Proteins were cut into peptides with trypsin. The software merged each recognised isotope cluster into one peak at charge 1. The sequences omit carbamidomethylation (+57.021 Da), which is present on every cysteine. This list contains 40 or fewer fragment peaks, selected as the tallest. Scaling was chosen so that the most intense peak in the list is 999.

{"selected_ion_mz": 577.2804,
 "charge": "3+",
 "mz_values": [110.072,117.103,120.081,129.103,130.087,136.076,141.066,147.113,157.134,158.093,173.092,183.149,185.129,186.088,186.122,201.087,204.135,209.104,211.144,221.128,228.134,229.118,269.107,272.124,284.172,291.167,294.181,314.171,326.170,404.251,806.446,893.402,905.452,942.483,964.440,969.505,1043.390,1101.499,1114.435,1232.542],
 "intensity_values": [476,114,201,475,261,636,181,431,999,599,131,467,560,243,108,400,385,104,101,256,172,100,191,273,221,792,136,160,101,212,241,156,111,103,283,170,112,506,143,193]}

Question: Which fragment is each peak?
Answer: 110.07 -> imm(H), 129.10 -> y1-18, 130.09 -> y1-17, 147.11 -> y1, 157.13 -> a2, 173.09 -> int(AE-28), 185.13 -> b2, 186.12 -> y2-18, 201.09 -> int(AE), 204.14 -> y2, 209.10 -> int(HA), 269.11 -> int(MH), 272.12 -> int(AEA), 291.17 -> y3, 314.17 -> b3, 404.25 -> y4, 893.40 -> y8, 964.44 -> y9, 1101.50 -> y10, 1232.54 -> y11

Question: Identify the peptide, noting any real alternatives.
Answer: LAEAIMHACDDVISGK, 99%